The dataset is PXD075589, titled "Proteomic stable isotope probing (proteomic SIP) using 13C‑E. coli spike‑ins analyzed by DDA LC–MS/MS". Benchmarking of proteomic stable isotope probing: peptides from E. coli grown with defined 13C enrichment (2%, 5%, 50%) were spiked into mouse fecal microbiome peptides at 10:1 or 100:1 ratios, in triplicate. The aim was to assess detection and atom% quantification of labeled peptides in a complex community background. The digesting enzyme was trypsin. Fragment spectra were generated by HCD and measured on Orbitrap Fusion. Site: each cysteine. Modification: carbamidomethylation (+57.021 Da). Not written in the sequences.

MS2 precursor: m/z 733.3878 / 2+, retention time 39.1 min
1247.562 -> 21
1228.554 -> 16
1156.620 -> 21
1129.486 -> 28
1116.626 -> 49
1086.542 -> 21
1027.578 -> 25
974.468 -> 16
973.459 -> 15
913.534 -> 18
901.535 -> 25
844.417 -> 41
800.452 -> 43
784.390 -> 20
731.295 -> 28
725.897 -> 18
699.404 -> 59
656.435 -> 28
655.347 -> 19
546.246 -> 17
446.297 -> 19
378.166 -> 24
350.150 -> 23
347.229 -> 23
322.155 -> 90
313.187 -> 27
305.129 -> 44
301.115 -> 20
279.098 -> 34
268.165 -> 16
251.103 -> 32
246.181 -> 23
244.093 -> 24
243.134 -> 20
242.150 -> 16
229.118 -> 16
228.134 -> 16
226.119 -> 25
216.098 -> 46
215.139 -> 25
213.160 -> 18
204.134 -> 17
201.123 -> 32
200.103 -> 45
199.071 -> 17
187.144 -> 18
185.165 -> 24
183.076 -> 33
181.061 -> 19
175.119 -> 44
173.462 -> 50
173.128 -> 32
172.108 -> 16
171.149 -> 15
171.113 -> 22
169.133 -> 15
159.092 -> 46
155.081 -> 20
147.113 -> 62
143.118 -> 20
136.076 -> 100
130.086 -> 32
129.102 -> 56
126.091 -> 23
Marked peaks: 147.113 = y1 +K, 246.181 = y2 +V, 347.229 = y3 +T, 446.297 = y4 +V, 656.435 = y6 +PI, 901.535 = y9 +SGT, 1116.626 = y11 +SQ, 350.150 = b2 +WY, 129.102 = y1-18, 130.086 = y1-17, 322.155 = a2, 136.076 = imm. Y, 159.092 = imm. W
Best hit: WYSQSGTPIVTVK
Probability: 99%
Theoretical neutral mass: 1464.7613 Da | Error: -0.2 ppm | Cleavages seen: 7 of 12 | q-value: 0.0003 | Observed mass: 1464.761 Da